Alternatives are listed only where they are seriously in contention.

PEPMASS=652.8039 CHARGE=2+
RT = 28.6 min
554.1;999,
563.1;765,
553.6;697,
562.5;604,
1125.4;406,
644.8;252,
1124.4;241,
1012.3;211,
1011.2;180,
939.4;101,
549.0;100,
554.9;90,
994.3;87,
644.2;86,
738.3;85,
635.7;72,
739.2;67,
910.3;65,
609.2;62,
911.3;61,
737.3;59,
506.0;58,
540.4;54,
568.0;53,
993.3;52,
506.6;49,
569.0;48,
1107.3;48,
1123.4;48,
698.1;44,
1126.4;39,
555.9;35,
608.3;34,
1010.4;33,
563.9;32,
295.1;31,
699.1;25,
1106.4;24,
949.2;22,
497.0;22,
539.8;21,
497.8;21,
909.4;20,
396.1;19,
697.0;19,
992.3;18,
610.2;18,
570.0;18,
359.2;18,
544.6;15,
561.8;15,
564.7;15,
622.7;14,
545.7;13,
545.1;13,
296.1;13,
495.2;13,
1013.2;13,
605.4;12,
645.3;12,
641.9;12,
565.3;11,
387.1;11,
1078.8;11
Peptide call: HLDELEGDTLY [99%]
PTMs: none | Formula: C57H85N13O22 | Calculated mass: 1303.5932 Da | Error: +0.0 ppm | Bond coverage: 6 of 10 | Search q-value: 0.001 | Neutral mass: 1303.593 Da | Termini: one end was not made by the enzyme | Residues the ladder does not order: H1-D3, E4-L5, G7-D8
Ion assignments: y(2) = 295.1; b(10)^2+ = 562.5; b(5) = 608.3; precursor-NH3^2+ = 644.8; b(6) = 737.3; b(8) = 909.4; y(8) = 939.4; b(9) = 1010.4; b(10) = 1123.4

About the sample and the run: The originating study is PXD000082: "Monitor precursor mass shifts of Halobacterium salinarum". The study's record names Halobacterium salinarum and Homo sapiens. Sample conditions: strain: NRC-1; material: gas vesicle-depleted cell lysate; medium: complex Halobacterium medium with trace metals (CM+). The digestion used trypsin. Setup: LTQ Orbitrap, CID. Expect fragment mass errors of up to 0.5 m/z.